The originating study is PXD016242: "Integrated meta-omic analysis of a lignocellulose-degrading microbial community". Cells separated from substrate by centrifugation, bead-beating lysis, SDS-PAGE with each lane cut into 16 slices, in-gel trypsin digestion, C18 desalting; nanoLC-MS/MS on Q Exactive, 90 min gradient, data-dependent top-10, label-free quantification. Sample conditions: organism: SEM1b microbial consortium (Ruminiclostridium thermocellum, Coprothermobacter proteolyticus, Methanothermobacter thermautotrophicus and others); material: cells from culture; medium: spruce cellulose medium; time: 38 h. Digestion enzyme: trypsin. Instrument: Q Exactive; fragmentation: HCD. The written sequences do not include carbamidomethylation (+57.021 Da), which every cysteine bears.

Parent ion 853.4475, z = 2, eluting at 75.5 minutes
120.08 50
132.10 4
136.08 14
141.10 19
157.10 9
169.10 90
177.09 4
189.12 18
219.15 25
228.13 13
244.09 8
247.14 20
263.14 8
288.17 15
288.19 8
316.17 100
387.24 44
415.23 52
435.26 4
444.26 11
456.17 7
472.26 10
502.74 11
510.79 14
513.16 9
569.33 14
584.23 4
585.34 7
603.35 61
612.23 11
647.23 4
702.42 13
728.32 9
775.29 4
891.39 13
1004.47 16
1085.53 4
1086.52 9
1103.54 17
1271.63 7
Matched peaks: [(132.10, "y(1)"), (189.12, "y(2)"), (288.19, "y(3)"), (435.26, "y(4)"), (603.35, "y(6)"), (702.42, "y(7)"), (728.32, "b(7)"), (891.39, "b(8)"), (1004.47, "b(9)"), (1103.54, "b(10)"), (1271.63, "b(12)"), (612.23, "b(6)-NH3"), (1085.53, "b(10)-H2O"), (316.17, "PAF internal"), (415.23, "VPAF internal"), (472.26, "PAFVG internal"), (120.08, "imm. F"), (136.08, "imm. Y")]
Top candidate: VEDNNGVYLVPAFVGL
Probability: 99%
Monoisotopic mass: 1704.8723 Da
Mass error: +4.8 ppm
Observed mass: 1704.880 Da
Peptide ends: one end was not made by the enzyme